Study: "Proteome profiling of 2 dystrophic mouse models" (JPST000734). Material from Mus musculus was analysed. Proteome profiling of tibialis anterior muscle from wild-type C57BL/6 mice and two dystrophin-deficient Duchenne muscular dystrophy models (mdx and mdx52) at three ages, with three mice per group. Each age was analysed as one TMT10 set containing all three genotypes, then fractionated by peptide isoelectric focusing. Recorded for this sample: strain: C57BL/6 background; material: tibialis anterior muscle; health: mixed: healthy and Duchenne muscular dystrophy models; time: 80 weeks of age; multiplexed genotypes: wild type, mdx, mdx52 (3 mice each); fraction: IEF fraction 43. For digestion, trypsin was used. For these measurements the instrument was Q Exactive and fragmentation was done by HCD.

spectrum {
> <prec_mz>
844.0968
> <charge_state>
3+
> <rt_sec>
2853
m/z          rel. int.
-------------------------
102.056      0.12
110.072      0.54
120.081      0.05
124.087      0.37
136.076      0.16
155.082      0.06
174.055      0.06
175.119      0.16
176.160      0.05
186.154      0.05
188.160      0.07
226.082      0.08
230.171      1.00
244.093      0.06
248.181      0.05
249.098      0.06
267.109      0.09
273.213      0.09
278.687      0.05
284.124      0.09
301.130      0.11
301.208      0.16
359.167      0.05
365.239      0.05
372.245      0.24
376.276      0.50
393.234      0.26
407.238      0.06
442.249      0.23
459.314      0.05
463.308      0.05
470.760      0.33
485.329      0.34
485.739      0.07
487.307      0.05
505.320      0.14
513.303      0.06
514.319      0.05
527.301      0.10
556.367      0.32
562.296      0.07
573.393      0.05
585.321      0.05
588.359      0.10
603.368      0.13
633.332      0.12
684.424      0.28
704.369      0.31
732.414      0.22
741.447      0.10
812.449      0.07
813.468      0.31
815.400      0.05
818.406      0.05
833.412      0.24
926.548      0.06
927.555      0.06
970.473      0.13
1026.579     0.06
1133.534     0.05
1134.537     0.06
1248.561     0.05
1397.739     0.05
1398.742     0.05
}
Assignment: [TMT6plex]-AALAQELNELDYHEAASVNSR 0.99
Modifications: a TMT 6/10/11-plex tag on the N-terminus
Formula: C105[13C]4H173N30[15N]O38
Calculated monoisotopic mass: 2529.2662 Da
Share of listed intensity explained: 60%
Bond coverage: 15 of 20
Species: Mus musculus
Specificity: one end was not made by the enzyme
Order not shown by the fragments: N8-L10, S17-S20
Peak assignments: 102.056 -> imm(E) | 110.072 -> imm(H) | 136.076 -> imm(Y) | 175.119 -> y1 | 226.082 -> int. NE-H2O | 230.171 -> cleaved tag | 244.093 -> int. NE | 249.098 -> int. HE-H2O | 267.109 -> int. HE | 273.213 -> a1 | 301.130 -> int. YH | 301.208 -> b1 | 359.167 -> y3-NH3 | 372.245 -> b2 | 485.329 -> b3 | 485.739 -> y9²⁺ | 556.367 -> b4 | 562.296 -> y5 | 633.332 -> y6 | 684.424 -> b5 | 704.369 -> y7 | 813.468 -> b6 | 815.400 -> y8-H2O | 833.412 -> y8 | 926.548 -> b7 | 927.555 -> b7 isotope | 970.473 -> y9 | 1133.534 -> y10 | 1134.537 -> y10 isotope | 1248.561 -> y11 | 1397.739 -> b11 | 1398.742 -> b11 isotope